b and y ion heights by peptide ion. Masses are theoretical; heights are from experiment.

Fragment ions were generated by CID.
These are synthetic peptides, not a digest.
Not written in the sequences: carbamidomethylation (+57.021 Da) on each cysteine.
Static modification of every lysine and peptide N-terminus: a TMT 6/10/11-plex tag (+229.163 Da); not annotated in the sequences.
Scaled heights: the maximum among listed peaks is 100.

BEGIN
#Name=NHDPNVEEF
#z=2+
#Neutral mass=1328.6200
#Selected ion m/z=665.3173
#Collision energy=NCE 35
(404.201,11.0) (b5++)
(424.171,2.0) (y3)
(453.735,19.0) (b6++)
(481.272,5.0) (b2)
(518.256,43.0) (b7++)
(523.240,2.0) (y4)
(582.778,100.0) (b8++)
(596.299,27.0) (b3)
(637.283,3.0) (y5)
(734.336,12.0) (y6)
(807.395,4.0) (b5)
(849.362,2.0) (y7)
(906.463,19.0) (b6)
(1035.506,7.0) (b7)
END

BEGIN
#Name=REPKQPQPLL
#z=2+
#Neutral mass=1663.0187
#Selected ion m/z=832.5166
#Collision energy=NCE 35
(342.239,7.0) (y3)
(386.271,10.0) (b1)
(470.297,2.0) (y4)
(515.314,11.0) (b2)
(526.837,2.0) (y7++)
(549.345,17.0) (b5++)
(567.350,3.0) (y5)
(575.363,1.0) (y8++)
(597.872,6.0) (b6++)
(639.885,7.0) (y9++)
(661.901,100.0) (b7++)
(695.409,1.0) (y6)
(710.427,20.0) (b8++)
(766.969,43.0) (b9++)
(969.625,7.0) (b4)
(1097.683,21.0) (b5)
(1149.719,22.0) (y8)
(1278.762,4.0) (y9)
(1322.794,15.0) (b7)
END

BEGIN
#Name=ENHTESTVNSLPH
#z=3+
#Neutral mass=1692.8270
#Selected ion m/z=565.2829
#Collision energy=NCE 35
(253.130,100.0) (y2)
(284.148,1.9) (y5++)
(305.661,22.2) (b3++)
(333.682,13.0) (y6++)
(356.185,40.7) (b4++)
(359.213,14.8) (b1)
(366.214,5.6) (y3)
(384.206,3.7) (y7++)
(420.706,74.1) (b5++)
(427.722,1.9) (y8++)
(453.246,20.4) (y4)
(464.222,33.3) (b6++)
(473.256,14.8) (b2)
(492.243,18.5) (y9++)
(514.746,14.8) (b7++)
(542.767,33.3) (y10++)
(610.315,40.7) (b3)
(611.297,16.7) (y11++)
(621.302,61.1) (b9++)
(664.818,64.8) (b10++)
(666.357,37.0) (y6)
(668.318,20.4) (y12++)
(711.362,11.1) (b4)
(721.360,46.3) (b11++)
(767.405,14.8) (y7)
(769.886,11.1) (b12++)
(840.405,5.6) (b5)
(854.437,42.6) (y8)
(927.437,1.9) (b6)
(983.479,18.5) (y9)
(1084.527,5.6) (y10)
(1127.553,3.7) (b8)
END

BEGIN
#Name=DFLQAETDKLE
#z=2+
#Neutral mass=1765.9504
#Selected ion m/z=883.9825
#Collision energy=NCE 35
(345.197,95.0) (b1)
(492.266,14.0) (b2)
(605.350,13.0) (b3)
(618.402,76.0) (y3)
(711.888,1.0) (y10++)
(733.408,27.0) (b4)
(753.914,53.0) (b9++)
(804.445,11.0) (b5)
(810.456,62.0) (b10++)
(834.477,25.0) (y5)
(933.488,17.0) (b6)
(963.520,11.0) (y6)
(1034.536,26.0) (b7)
(1149.562,57.0) (b8)
(1162.615,13.0) (y8)
(1275.699,20.0) (y9)
(1422.768,100.0) (y10)
END

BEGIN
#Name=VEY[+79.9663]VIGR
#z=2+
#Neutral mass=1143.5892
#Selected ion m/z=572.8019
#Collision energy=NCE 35
(175.119,9.0) (y1)
(232.140,40.0) (y2)
(329.239,24.0) (b1)
(345.224,9.0) (y3)
(444.293,7.0) (y4)
(458.281,35.0) (b2)
(687.323,29.0) (y5)
(701.311,18.0) (b3)
(800.379,56.0) (b4)
(816.365,29.0) (y6)
(913.463,100.0) (b5)
(970.485,45.0) (b6)
END